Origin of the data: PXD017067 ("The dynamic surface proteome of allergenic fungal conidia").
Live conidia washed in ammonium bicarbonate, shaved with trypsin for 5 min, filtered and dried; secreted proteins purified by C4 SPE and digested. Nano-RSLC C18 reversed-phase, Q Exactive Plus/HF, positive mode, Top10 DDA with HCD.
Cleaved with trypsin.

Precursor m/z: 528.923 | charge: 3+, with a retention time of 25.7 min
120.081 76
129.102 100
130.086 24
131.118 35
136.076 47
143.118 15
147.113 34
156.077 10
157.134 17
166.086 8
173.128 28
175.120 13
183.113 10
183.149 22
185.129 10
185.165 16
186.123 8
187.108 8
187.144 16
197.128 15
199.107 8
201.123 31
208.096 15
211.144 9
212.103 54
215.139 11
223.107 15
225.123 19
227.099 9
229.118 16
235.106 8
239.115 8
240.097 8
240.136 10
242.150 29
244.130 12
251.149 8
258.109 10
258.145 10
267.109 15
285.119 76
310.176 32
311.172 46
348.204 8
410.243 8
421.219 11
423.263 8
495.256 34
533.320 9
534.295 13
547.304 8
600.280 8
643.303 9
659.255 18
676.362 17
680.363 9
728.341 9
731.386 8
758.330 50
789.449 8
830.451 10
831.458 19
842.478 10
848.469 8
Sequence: VEREEDFEQLYK
P(correct): 99%
Other possibilities: nothing close
Formula: C70H105N17O25; Calculated mass: 1583.7468 Da; Backbone bonds with an ion: 7 of 11; Order taken from the database: V1-E2, R3-E5, E8-Q9
Fragment assignments: 129.102 (y1-H2O+) | 120.081 (imm(F)) | 758.330 (b6+) | 136.076 (imm(Y)) | 147.113 (y1+) | 310.176 (y2+) | 201.123 (a2+) | 130.086 (y1-NH3+) | 229.118 (b2+) | 534.295 (y4-NH3+) | 680.363 (y5+) | 643.303 (b5+) | 423.263 (y3+)